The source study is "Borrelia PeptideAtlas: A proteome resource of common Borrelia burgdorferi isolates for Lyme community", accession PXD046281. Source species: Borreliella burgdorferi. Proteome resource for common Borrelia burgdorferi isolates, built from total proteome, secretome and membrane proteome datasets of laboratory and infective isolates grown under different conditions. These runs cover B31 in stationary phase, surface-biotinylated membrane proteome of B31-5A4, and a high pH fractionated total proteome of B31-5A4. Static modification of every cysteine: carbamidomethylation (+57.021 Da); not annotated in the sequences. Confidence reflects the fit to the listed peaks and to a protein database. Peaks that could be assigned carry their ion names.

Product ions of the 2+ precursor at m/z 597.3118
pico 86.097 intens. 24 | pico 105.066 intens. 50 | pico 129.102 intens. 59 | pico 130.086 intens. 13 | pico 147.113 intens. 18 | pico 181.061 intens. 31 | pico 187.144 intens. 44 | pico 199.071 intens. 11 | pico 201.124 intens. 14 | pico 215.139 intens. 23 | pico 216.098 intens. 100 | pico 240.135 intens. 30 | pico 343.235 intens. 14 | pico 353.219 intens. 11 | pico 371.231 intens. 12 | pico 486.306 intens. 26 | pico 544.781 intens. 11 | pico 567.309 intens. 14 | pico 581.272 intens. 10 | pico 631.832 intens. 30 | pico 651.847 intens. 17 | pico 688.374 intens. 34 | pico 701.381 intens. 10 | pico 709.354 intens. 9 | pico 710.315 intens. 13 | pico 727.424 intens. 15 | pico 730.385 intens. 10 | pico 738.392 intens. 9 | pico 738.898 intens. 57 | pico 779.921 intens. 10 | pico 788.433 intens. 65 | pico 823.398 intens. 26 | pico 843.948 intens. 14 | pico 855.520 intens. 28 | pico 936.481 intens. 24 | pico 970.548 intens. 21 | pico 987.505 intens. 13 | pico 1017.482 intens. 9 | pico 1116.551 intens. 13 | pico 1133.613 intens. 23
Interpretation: not identified
Measured neutral mass: 1192.609 Da